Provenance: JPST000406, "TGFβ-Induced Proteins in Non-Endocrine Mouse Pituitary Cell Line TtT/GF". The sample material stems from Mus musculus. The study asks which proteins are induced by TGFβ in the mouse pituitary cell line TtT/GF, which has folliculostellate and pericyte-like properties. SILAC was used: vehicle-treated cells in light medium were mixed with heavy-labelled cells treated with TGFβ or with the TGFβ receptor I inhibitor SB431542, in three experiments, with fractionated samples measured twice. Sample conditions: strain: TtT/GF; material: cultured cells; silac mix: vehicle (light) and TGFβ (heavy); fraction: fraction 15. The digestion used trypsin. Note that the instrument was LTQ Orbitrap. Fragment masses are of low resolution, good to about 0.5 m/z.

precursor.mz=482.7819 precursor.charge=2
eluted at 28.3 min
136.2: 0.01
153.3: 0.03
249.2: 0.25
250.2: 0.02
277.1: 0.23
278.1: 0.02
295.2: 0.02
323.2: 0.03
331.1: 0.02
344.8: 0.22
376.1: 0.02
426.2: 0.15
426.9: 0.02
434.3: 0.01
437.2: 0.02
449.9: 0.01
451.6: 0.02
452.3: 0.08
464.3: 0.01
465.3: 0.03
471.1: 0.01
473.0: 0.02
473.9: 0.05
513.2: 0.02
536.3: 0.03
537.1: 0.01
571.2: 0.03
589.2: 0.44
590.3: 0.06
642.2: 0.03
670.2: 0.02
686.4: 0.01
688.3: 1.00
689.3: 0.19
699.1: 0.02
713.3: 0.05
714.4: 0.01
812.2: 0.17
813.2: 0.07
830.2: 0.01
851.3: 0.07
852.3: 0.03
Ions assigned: 323.2 is y3+ +AVK[Label:13C(6)], 452.3 is y4+ +E, 589.2 is y5+ +H, 295.2 is y5++, 688.3 is y6+ +V, 344.8 is y6++, 851.3 is y7+ +Y, 426.2 is y7++, 277.1 is b2+ +LY, 376.1 is b3+ +V, 513.2 is b4+ +H, 642.2 is b5+ +E, 713.3 is b6+ +A, 812.2 is b7+ +V, 571.2 is y5-H2O+, 249.2 is a2+, 473.9 is precursor-H2O++, 590.3 is y5+ iso1, 689.3 is y6+ iso1, 714.4 is b6+ iso1, 813.2 is b7+ iso1, 852.3 is y7+ iso1
Best candidate: LYVHEAVK[Label:13C(6)]
Confidence: almost certain, 99%
Mods: a heavy SILAC label on K8; Elemental formula: C39[13C]6H71N11O12; Theoretical neutral mass: 963.5485 Da; Mass error: +0.8 ppm; Explained intensity: 90%; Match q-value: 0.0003; Source protein: Plectin (Plec, Q9QXS1); Neutral mass: 963.549 Da; Residues the ladder does not order: none